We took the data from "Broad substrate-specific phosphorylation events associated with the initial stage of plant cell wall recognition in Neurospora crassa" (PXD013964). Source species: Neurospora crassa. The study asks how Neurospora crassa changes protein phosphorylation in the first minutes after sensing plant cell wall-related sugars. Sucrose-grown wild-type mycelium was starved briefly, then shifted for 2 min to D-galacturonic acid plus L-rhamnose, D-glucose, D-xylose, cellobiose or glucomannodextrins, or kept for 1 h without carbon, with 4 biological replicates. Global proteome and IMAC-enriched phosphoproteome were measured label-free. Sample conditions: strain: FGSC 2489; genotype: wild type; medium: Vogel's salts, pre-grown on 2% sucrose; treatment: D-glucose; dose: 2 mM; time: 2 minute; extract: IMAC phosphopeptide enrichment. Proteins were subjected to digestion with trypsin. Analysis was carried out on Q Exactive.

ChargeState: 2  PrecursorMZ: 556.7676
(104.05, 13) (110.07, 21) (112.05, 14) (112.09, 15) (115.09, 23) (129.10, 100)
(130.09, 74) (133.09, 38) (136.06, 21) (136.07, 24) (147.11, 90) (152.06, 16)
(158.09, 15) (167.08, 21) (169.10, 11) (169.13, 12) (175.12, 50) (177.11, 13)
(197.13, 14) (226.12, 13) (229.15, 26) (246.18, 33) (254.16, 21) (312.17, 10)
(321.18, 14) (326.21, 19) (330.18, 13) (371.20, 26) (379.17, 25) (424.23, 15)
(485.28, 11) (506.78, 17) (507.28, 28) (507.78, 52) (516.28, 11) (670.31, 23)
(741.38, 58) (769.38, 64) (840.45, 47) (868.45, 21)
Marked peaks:
- y1 +K, 147.11
- y2 +V, 246.18
- y1-H2O, 129.10
- y1-NH3, 130.09
- y2-NH3, 229.15
- b7-H3PO4, 670.31
- b8-H3PO4, 769.38
- b9-H3PO4, 868.45
- a2, 115.09
- prec-H3PO4²⁺, 507.78
- imm. M, 104.05
- imm. R-NH3, 112.09
Putative peptide: AANRMS(+79.97)GVVK [probable]
Elemental formula: C42H78N15O16PS | Theoretical neutral mass: 1111.5209 Da | Share of listed intensity explained: 47% | Bonds covered: 2 of 9 | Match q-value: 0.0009 | From protein: non-specific serine/threonine protein kinase (stk-10, V5IQP2) | Order taken from the database: A1-V8